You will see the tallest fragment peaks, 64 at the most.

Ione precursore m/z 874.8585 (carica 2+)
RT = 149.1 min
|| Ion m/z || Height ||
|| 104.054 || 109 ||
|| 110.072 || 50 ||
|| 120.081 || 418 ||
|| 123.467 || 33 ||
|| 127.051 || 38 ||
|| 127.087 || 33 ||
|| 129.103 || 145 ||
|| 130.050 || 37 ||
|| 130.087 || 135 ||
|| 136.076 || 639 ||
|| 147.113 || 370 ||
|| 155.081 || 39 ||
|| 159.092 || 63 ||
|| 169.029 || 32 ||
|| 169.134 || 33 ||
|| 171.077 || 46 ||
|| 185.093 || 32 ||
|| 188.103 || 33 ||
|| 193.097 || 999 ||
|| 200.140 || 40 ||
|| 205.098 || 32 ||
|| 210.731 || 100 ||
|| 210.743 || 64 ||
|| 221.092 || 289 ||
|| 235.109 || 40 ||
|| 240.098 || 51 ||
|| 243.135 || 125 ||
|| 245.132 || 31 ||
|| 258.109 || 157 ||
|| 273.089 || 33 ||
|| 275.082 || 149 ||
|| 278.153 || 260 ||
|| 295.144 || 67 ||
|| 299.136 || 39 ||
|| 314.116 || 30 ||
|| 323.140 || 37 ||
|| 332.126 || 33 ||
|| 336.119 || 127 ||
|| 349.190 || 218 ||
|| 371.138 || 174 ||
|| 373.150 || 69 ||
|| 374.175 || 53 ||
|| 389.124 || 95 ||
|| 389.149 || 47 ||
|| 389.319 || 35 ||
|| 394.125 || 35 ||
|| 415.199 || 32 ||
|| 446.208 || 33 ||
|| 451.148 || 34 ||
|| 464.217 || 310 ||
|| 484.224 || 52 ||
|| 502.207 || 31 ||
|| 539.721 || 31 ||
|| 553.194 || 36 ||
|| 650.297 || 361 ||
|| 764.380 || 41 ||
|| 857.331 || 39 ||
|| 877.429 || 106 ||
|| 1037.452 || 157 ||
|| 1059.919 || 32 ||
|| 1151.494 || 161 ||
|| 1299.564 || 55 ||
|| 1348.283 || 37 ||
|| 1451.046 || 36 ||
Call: GYDDFNC[Carbamidomethyl]NIWDAMK
Match confidence: 99%
Other contenders: nothing close
Modifications: carbamidomethylation on C7
Theoretical neutral mass: 1747.6970 Da
Explained intensity: 73%
Protein match: Guanine nucleotide-binding protein G(I)/G(S)/G(T) subunit beta-2 (GNB2, P62879)
Location: 288-301
Observed mass: 1747.702 Da
Residues the ladder does not order: G1-Y2, N8-I9
Annotated peaks: {"104.054": "M immonium", "120.081": "F immonium", "129.103": "y1-H2O", "130.087": "y1-NH3", "136.076": "Y immonium", "147.113": "y1", "159.092": "W immonium", "193.097": "a2", "221.092": "b2", "275.082": "int(NC[Carbamidomethyl])", "278.153": "y2", "336.119": "b3", "349.190": "y3", "373.150": "int(WDA)", "389.124": "int(NC[Carbamidomethyl]N)", "394.125": "int(YDD)", "415.199": "int(IWD)", "446.208": "y4-H2O", "451.148": "b4", "464.217": "y4", "502.207": "int(NC[Carbamidomethyl]NI)", "650.297": "y5", "877.429": "y7", "1037.452": "y8", "1151.494": "y9"}

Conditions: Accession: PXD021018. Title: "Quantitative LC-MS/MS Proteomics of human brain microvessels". Sample organism: Homo sapiens. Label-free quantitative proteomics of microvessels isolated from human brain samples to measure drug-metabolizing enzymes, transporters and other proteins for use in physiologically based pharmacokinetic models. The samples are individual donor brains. Recorded for this sample: material: brain microvessels; extract: tryptic peptides (FASP). Proteins were digested with trypsin. The measurements used Q Exactive HF as the mass spectrometer and HCD for fragmentation.